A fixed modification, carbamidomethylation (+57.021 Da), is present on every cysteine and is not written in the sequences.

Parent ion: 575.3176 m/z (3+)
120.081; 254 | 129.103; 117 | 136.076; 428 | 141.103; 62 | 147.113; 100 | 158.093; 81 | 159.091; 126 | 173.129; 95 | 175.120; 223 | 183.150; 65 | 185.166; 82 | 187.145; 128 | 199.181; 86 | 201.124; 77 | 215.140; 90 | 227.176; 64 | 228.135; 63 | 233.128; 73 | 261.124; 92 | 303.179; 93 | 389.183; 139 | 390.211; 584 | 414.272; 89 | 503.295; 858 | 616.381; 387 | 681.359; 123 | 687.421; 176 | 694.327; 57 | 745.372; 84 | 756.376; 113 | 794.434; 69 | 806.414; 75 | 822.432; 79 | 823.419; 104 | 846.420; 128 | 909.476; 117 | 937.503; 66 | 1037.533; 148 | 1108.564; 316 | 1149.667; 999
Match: LTTVHELDQAILSAGR (very strong)
Mods: none | Intensity explained: 51% | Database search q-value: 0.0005 | Protein match: SET domain-containing protein (SMACR_08199, A0A8S8ZP03) | Residues: 193-208 | Organism: Sordaria macrospora | Measured neutral mass: 1722.931 Da
Annotated peaks:
120.081; 254 [?] | 129.103; 117 [?] | 136.076; 428 [?] | 141.103; 62 [?] | 147.113; 100 [?] | 158.093; 81 [y1-NH3] | 159.091; 126 [?] | 173.129; 95 [int. TV-CO] | 175.120; 223 [y1] | 183.150; 65 [?] | 185.166; 82 [?] | 187.145; 128 [a2] | 199.181; 86 [int. IL-CO] | 201.124; 77 [int. TV] | 215.140; 90 [b2] | 227.176; 64 [int. IL] | 228.135; 63 [?] | 233.128; 73 [?] | 261.124; 92 [?] | 303.179; 93 [y3] | 389.183; 139 [?] | 390.211; 584 [y4] | 414.272; 89 [?] | 503.295; 858 [y5] | 616.381; 387 [y6] | 681.359; 123 [b6] | 687.421; 176 [y7] | 694.327; 57 [?] | 745.372; 84 [?] | 756.376; 113 [?] | 794.434; 69 [?] | 806.414; 75 [?] | 822.432; 79 [?] | 823.419; 104 [?] | 846.420; 128 [?] | 909.476; 117 [b8] | 937.503; 66 [?] | 1037.533; 148 [b9] | 1108.564; 316 [b10] | 1149.667; 999 [?]

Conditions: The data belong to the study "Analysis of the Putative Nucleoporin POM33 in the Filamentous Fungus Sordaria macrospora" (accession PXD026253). Biological source: Sordaria macrospora. The sample: material: mycelium; medium: biomalt maize medium (BMM), liquid; time: 3 days growth; extract: anti-TagRFP-T pulldown, in-gel tryptic digest. Protease: trypsin. Acquisition instrument: Q Exactive HF. Fragment peaks have been charge-reduced to 1+ wherever their charge could be determined.